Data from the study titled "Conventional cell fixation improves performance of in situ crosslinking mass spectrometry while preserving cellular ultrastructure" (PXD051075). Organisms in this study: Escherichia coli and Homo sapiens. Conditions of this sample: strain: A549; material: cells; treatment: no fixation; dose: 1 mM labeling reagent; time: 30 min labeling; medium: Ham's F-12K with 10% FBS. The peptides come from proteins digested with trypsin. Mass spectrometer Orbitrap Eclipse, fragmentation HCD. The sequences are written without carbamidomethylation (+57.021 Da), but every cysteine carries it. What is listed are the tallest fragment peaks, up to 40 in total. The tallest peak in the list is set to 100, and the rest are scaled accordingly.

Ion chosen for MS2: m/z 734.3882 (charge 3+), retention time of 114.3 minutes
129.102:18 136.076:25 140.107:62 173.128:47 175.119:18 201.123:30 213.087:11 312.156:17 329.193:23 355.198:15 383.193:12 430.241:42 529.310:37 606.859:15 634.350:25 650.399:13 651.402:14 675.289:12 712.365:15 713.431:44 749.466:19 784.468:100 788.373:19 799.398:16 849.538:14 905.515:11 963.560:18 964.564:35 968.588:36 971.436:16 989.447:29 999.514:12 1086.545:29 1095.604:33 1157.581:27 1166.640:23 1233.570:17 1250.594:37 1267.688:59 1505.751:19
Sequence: YGGPYHIGGSPFK[Propionyl]AK[Propionyl]VTGPR
Confidence in the match: fairly confident
Next best: n/a
PTMs: propionylation on K13 and propionylation on K15
Formula: C103H153N27O27
Monoisotopic mass: 2200.1429 Da
Precursor error: -0.1 ppm
Share of listed intensity explained: 49%
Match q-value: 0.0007
From protein: Filamin-A (FLNA, P21333)
Ions assigned:
129.102 18 n/a
136.076 25 imm(Y)
140.107 62 n/a
173.128 47 int. VT-CO
175.119 18 y1
201.123 30 int. VT
213.087 11 n/a
312.156 17 n/a
329.193 23 y3
355.198 15 int. VTGP
383.193 12 n/a
430.241 42 y4
529.310 37 y5
606.859 15 y10^2
634.350 25 n/a
650.399 13 n/a
651.402 14 n/a
675.289 12 b6
712.365 15 n/a
713.431 44 y6
749.466 19 n/a
784.468 100 y7
788.373 19 b7
799.398 16 n/a
849.538 14 n/a
905.515 11 n/a
963.560 18 n/a
964.564 35 n/a
968.588 36 y8
971.436 16 b10-H2O
989.447 29 b10
999.514 12 n/a
1086.545 29 n/a
1095.604 33 n/a
1157.581 27 n/a
1166.640 23 n/a
1233.570 17 b12
1250.594 37 n/a
1267.688 59 n/a
1505.751 19 n/a